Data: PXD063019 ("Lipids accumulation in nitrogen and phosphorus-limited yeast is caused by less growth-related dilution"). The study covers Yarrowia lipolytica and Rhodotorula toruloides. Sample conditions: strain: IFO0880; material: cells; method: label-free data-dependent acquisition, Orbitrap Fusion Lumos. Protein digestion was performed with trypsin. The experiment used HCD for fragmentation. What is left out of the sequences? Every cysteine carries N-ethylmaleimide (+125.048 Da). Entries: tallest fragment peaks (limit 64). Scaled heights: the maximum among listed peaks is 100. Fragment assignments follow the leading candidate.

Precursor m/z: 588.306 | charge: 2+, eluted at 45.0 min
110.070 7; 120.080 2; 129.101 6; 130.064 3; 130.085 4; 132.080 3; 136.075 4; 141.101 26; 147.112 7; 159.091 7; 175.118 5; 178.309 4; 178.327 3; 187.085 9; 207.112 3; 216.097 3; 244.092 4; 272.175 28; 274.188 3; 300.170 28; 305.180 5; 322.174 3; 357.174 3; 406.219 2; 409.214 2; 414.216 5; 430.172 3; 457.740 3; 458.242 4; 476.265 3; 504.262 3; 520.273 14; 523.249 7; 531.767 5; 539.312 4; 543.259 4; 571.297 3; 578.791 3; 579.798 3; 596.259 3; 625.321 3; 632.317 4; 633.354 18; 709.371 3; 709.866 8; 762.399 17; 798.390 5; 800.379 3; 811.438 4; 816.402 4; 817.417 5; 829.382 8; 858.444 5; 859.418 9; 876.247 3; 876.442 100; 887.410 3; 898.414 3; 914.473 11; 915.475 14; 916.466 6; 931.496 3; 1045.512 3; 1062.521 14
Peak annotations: 147.112 y1 | 305.180 y3 | 520.273 y5 | 633.354 y6 | 762.399 y7 | 876.442 y8 | 1062.521 y9 | 531.767 y9^2 | 300.170 b2 | 414.216 b3 | 543.259 b4 | 129.101 y1-H2O | 130.085 y1-NH3 | 858.444 y8-H2O | 859.418 y8-NH3 | 1045.512 y9-NH3 | 523.249 y9-NH3^2 | 272.175 a2 | 579.798 p-NH3^2 | 216.097 SQ internal | 244.092 NE internal | 357.174 NEL internal | 430.172 WNE internal | 159.091 immonium W
Shortlist:
1) LWNELSQSAK (99%)
Mods: none
Calculated mass: 1174.5982 Da
Intensity explained: 61%
Backbone bonds with an ion: 7 of 9
Observed mass: 1174.597 Da
Order not shown by the fragments: S6-Q7, S8-A9